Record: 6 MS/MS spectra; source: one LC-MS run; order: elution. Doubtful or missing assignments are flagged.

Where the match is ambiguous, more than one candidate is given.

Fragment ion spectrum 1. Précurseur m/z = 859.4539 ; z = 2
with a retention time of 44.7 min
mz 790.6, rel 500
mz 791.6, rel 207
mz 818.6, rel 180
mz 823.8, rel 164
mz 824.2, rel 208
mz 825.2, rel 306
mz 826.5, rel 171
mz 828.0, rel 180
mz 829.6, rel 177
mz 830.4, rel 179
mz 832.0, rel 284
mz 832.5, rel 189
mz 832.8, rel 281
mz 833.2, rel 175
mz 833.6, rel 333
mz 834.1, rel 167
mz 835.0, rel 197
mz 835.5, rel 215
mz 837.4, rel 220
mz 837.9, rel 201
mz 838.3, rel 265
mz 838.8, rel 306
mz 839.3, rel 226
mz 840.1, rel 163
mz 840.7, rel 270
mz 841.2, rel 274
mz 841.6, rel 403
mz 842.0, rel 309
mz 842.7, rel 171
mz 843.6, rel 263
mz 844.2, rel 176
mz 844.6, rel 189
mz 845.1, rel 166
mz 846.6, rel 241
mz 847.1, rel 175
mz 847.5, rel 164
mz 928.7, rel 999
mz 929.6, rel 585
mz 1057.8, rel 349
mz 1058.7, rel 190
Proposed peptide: AVYVDLEPTVIDEVR
ID confidence: about even
Observed mass: 1716.893 Da
Matched peaks: 790.6 = b7, 791.6 = b7+i, 928.7 = y8, 929.6 = y8+i, 1057.8 = y9, 1058.7 = y9+i

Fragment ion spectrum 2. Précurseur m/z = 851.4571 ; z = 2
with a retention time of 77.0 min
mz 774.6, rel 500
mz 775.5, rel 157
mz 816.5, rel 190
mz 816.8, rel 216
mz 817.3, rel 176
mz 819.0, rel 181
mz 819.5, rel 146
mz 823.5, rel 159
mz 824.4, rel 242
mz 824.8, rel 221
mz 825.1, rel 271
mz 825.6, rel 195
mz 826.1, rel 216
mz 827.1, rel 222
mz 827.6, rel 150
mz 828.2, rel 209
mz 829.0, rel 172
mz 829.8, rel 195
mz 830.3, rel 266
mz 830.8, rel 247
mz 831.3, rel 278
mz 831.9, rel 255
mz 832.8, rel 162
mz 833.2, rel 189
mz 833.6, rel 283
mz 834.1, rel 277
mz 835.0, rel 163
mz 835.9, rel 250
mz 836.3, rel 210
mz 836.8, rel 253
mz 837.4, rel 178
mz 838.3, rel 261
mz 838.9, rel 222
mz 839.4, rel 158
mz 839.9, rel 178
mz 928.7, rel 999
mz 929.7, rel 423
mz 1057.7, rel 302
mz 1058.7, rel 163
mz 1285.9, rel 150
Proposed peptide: AVFVDLEPTVIDEVR
ID confidence: about even
Close rivals: AVFVDLEPTVVDEIR (less likely)
More than one peptide fits the precursor and some of the fragments.
Observed mass: 1700.900 Da
Matched peaks (first sequence): 774.6 = b7, 775.5 = b7+i, 928.7 = y8, 929.7 = y8+i, 1057.7 = y9, 1058.7 = y9+i, 1285.9 = y11

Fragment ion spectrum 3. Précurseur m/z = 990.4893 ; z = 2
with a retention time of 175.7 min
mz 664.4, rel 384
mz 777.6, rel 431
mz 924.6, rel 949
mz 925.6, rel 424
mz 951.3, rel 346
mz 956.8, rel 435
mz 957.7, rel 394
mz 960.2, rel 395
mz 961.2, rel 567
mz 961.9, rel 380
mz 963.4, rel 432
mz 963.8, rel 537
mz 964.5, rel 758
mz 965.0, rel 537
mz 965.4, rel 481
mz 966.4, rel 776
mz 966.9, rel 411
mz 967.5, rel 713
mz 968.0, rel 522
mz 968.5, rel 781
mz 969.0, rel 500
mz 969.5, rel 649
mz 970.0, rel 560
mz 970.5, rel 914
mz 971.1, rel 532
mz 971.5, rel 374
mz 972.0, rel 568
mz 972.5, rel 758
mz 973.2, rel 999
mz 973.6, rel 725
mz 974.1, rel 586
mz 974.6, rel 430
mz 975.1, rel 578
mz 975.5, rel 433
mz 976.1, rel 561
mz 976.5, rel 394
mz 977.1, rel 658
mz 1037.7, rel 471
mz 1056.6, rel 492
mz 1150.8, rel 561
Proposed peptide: DEENQDVLLFIDNIFR
ID confidence: highly likely
Observed mass: 1978.964 Da
Matched peaks: 664.4 = y5, 777.6 = y6, 924.6 = y7, 925.6 = y7+i, 1037.7 = y8, 1056.6 = b9, 1150.8 = y9

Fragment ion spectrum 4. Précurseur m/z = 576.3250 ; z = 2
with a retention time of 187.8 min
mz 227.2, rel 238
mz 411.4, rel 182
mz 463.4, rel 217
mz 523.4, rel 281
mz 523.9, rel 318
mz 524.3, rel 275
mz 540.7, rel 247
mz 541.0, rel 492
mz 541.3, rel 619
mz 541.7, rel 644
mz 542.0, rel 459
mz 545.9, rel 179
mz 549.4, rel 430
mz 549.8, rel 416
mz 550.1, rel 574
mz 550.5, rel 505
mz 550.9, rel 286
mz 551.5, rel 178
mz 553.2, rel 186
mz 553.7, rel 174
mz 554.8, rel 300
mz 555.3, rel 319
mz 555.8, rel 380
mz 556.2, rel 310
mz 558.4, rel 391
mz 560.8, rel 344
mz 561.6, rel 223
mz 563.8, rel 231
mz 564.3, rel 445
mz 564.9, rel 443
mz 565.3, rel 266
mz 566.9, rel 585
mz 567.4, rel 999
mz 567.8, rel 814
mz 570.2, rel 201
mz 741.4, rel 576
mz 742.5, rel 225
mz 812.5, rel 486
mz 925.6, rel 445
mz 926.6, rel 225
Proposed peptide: ILIAGTSAYSR
ID confidence: highly likely
Observed mass: 1150.635 Da
Matched peaks: 227.2 = b2, 411.4 = b4, 463.4 = y9^2, 567.4 = precursor-H2O^2, 741.4 = y7, 742.5 = y7+i, 812.5 = y8, 925.6 = y9, 926.6 = y9+i

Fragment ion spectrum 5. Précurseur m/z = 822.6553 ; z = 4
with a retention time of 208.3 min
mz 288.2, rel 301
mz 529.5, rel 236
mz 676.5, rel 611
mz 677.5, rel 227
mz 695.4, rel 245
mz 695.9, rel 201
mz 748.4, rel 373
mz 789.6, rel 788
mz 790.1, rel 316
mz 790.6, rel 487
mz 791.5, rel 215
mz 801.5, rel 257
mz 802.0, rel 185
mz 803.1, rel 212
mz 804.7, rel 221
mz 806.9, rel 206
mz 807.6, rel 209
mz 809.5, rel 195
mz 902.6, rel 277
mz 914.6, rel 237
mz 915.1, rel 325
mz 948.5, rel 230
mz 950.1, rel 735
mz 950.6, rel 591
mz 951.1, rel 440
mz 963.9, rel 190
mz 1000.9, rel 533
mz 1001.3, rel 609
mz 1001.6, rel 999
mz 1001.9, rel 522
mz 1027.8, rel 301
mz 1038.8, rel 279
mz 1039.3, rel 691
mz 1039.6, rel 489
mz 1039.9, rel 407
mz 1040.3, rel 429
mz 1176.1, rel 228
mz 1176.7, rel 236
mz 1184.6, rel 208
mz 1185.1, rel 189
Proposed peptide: TAFEDAIAELDNVAEDSYKDSTLIM[+15.9949]QLLR
ID confidence: highly likely
Observed mass: 3286.592 Da
Matched peaks: 288.2 = y2, 529.5 = y4, 676.5 = y5, 677.5 = y5+i, 695.4 = b13^2, 748.4 = b7, 789.6 = y6, 801.5 = b8-H2O, 902.6 = y7, 914.6 = y15^2, 948.5 = b9, 950.1 = y16^2, 1039.3 = y27^3, 1176.7 = b11, 1184.6 = b22-H2O^2

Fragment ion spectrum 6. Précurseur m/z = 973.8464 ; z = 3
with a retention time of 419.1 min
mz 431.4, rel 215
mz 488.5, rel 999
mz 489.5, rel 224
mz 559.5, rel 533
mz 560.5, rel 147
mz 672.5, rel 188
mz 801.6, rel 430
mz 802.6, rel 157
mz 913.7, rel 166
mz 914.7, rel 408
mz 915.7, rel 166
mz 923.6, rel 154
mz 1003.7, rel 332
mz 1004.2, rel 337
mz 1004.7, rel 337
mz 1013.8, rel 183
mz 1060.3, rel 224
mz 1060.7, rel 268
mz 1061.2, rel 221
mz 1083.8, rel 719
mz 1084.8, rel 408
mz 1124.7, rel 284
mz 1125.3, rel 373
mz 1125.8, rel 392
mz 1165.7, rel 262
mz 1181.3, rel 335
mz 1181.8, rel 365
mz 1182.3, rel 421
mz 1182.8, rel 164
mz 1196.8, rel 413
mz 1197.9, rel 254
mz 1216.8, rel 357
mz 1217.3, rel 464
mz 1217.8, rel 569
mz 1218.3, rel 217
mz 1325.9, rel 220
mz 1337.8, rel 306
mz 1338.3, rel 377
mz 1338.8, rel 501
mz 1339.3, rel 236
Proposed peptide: IGAGAPVYM[+15.9949]AAVLEYLAAEVLELAGNAAR
ID confidence: highly likely
Observed mass: 2918.517 Da
Matched peaks: 431.4 = y4, 488.5 = y5, 489.5 = y5+i, 559.5 = y6, 560.5 = y6+i, 672.5 = y7, 801.6 = y8, 802.6 = y8+i, 914.7 = y9, 915.7 = y9+i, 1003.7 = b20^2, 1013.8 = y10, 1060.3 = b21^2, 1124.7 = b22^2 or y11-H2O, 1181.3 = b23^2, 1216.8 = b24^2, 1337.8 = b27^2

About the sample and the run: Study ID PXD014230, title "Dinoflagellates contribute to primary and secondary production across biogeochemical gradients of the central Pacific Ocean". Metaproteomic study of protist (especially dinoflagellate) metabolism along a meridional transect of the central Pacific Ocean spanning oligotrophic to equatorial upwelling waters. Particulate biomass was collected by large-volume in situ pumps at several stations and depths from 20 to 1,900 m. Sample details: organism: marine plankton community; material: particulate biomass on filter; setting: 300 m depth; station: 5. enzyme=trypsin. Spectrometer: Orbitrap Fusion. Fragment masses are of low resolution, good to about 0.5 m/z.